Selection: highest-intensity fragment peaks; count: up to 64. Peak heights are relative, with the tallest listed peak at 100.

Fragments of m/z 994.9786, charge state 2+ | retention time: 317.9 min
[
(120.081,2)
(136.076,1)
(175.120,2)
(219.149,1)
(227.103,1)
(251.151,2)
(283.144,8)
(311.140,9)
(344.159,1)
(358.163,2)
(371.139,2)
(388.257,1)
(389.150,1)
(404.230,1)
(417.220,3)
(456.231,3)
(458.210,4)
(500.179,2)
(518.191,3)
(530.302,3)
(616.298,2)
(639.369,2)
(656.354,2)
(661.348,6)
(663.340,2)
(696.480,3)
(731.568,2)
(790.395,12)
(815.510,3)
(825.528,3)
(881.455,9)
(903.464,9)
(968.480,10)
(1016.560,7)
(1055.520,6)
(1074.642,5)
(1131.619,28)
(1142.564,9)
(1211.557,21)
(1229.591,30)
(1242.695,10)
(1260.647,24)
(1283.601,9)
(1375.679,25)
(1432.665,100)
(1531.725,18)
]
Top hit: FYFVGDEDLLEMIGNAR, 0.99
Modified residues: none | Chemical formula: C90H133N21O28S | Calculated mass: 1987.9350 Da | Precursor mass error: +3.9 ppm | Cleavages seen: 12 of 16 | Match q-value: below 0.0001
Fragment matches: immonium F at 120.081 | immonium Y at 136.076 | y(1) at 175.120 | a(2) at 283.144 | b(2) at 311.140 | internal EDL at 358.163 | y(4) at 417.220 | b(3) at 458.210 | y(5) at 530.302 | y(6) at 661.348 | y(7) at 790.395 | y(8) at 903.464 | y(9) at 1016.560 | y(11) at 1260.647 | y(12) at 1375.679 | y(13) at 1432.665 | y(14) at 1531.725

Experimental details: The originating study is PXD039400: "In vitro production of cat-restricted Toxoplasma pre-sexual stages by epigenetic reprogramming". The study covers Homo sapiens and Toxoplasma gondii RH. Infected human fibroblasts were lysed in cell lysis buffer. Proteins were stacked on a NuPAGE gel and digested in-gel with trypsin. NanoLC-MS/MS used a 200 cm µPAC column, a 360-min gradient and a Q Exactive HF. Sample details: strain: RH AP2XII-1 mAID / AP2XI-2 mAID; material: infected human foreskin fibroblast cells; genotype: AP2XII-1 and AP2XI-2 conditional double knockdown (auxin-inducible degron); treatment: indole-3-acetic acid (AP2 depletion); time: 48 h; medium: DMEM with 10% fetal bovine serum. Digestion of the proteins employed trypsin. For these measurements the instrument was Q Exactive HF.